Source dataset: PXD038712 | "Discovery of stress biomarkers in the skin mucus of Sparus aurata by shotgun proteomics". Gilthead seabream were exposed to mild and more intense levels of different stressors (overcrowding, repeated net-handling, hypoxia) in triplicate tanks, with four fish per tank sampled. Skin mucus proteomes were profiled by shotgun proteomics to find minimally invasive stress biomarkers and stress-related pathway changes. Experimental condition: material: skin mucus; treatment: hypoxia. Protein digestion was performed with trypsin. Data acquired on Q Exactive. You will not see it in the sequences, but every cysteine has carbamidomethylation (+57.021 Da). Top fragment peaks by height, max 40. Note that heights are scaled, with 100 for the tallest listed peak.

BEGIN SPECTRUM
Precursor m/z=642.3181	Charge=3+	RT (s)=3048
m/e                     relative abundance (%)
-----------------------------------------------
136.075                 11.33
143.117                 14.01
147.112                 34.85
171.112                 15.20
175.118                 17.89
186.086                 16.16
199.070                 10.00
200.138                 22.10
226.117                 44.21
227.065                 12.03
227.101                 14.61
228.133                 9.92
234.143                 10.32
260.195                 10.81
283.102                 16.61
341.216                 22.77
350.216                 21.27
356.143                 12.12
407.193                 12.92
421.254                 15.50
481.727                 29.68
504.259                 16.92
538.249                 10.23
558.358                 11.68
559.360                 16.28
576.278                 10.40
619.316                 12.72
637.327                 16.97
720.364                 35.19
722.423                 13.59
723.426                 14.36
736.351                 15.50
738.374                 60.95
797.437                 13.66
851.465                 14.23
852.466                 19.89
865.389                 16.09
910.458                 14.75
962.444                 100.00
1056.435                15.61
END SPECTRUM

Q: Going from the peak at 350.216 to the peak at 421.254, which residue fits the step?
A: Gap: 71.038 | Match: alanine (A) | Residue mass: 71.037

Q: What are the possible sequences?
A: VLHASETPQPEETVMEK - firm

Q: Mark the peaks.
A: 147.112 y1; 407.193 y3; 736.351 y6; 865.389 y7; 962.444 y8; 481.727 y8 2+; 350.216 b3; 421.254 b4; 637.327 b6; 738.374 b7; 619.316 b6-H2O; 720.364 b7-H2O; 226.117 int PQ; 227.101 int PE; 356.143 int PEE

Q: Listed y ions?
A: y1, y3, y6, y7 and y8.